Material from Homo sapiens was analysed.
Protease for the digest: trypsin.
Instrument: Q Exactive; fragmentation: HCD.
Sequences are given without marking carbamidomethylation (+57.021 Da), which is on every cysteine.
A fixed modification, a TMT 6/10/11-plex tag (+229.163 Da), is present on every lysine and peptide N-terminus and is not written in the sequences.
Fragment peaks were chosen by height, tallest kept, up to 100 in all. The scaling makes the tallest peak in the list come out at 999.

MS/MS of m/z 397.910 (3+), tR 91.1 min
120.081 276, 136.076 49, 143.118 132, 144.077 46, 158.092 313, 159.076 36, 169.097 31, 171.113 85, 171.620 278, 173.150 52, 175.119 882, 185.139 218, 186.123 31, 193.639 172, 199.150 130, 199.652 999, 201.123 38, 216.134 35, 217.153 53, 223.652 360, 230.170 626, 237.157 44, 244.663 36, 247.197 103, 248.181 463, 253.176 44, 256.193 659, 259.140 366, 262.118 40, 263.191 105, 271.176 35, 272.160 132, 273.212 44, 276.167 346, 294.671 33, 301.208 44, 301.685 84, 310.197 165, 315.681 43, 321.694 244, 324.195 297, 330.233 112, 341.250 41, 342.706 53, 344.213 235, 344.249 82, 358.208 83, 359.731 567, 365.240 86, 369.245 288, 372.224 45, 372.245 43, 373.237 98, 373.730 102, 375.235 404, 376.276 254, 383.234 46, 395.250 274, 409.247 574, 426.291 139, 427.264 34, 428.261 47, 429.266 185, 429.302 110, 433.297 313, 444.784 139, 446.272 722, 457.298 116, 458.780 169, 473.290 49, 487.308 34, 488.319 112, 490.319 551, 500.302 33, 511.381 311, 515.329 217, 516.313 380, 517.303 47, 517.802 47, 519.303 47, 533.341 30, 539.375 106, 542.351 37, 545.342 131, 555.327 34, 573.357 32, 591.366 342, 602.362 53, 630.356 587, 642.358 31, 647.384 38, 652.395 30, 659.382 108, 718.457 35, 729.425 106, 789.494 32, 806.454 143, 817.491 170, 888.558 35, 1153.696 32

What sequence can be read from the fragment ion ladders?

Precursor: m/z 397.910; charge: 3+; neutral mass: 1190.708 Da.

The y series goes from the C-terminus, and its starting value is water plus a proton (19.018):
y1 175.119: +156.101 = R
y2 276.167: +101.048 = T
y3 375.235: +99.068 = V
y4 446.272: +71.037 = A
y5 545.342: +99.070 = V
y6 659.382: +114.040 = N
y7 806.454: +147.072 = F
Remainder from the last y ion to MH+: 385.26 = R with the terminal +229.16

b ions read from the N-terminal end; the starting point is a proton (1.007):
b2 533.341: +532.334 = a gap that fits F + R, after taking off the terminal +229.16 (order open)
b3 647.384: +114.043 = N
b5 817.491: +170.107 = a gap that fits A + V, or G + L/I (order open)
The last b ion falls 356.21 short of MH+ minus water, which corresponds to unidentified residues

The matched peptide reads RFNVAVTR and has a calculated mass of 1190.709 Da.

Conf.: 99%
What each peak is:
m/z 120.081: Imm-F
m/z 158.092: y(1)-NH3
m/z 175.119: y(1)
m/z 193.639: b(1)++
m/z 230.170: cleaved tag
m/z 259.140: y(2)-NH3
m/z 272.160: internal AVT
m/z 276.167: y(2)
m/z 315.681: b(3)-NH3++
m/z 324.195: b(3)++
m/z 358.208: y(3)-NH3
m/z 373.730: b(4)++
m/z 375.235: y(3)
m/z 409.247: b(5)++
m/z 428.261: y(4)-H2O
m/z 446.272: y(4)
m/z 458.780: b(6)++
m/z 500.302: b(7)-H2O++
m/z 515.329: b(2)-H2O
m/z 516.313: b(2)-NH3
m/z 533.341: b(2)
m/z 545.342: y(5)
m/z 630.356: b(3)-NH3
m/z 642.358: y(6)-NH3
m/z 647.384: b(3)
m/z 659.382: y(6)
m/z 729.425: b(4)-NH3
m/z 789.494: a(5)
m/z 806.454: y(7)
m/z 817.491: b(5)